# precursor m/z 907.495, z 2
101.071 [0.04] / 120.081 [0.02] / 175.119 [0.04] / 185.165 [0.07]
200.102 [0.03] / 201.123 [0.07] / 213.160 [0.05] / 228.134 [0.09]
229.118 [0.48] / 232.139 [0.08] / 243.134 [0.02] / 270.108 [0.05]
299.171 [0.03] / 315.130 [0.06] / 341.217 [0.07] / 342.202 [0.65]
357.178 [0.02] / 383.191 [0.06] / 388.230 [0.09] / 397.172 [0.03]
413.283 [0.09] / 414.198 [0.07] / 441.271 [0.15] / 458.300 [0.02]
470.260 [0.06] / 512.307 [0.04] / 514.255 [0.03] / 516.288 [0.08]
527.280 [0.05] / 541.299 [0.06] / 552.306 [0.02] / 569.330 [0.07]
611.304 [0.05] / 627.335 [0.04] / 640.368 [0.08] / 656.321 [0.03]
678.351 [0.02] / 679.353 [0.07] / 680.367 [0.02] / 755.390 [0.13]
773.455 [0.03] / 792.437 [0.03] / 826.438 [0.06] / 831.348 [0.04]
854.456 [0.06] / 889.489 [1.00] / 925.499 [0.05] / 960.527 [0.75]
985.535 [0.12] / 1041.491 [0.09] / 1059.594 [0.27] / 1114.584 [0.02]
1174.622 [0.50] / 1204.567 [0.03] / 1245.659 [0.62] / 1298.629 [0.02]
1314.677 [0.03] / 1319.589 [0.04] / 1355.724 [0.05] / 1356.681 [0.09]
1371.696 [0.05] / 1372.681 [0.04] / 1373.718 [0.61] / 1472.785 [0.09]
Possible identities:
* VELVQADVAPLYQGVGR (prob. 99%)
PTMs: none; Theoretical neutral mass: 1812.9734 Da; Intensity explained: 86%; Bonds covered: 14 of 16; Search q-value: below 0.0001; Residues whose order the peaks leave open: V1-E2, G14-V15
Fragment matches:
175.119  y1+
232.139  y2+
388.230  y4+
516.288  y5+
679.353  y6+
792.437  y7+
889.489  y8+
960.527  y9+
1059.594  y10+
1174.622  y11+
1245.659  y12+
1373.718  y13+
1472.785  y14+
229.118  b2+
342.202  b3+
441.271  b4+
569.330  b5+
640.368  b6+
755.390  b7+
854.456  b8+
925.499  b9+
1356.681  y13-NH3+
678.351  y13-H2O++
552.306  b5-NH3+
201.123  a2+
185.165  int. LV-CO
200.102  int. QA
213.160  int. LV
228.134  int. VQ
243.134  int. EL
299.171  int. VQA
315.130  int. QAD
341.217  int. LVQ
357.178  int. ADVA
383.191  int. DVAP
414.198  int. VQAD
470.260  int. ELVQ
101.071  imm Q

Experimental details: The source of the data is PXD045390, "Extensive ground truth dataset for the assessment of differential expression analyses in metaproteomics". The peptides result from digestion with trypsin. Mass spectrometer: Orbitrap Exploris 480. Fragmentation method: HCD.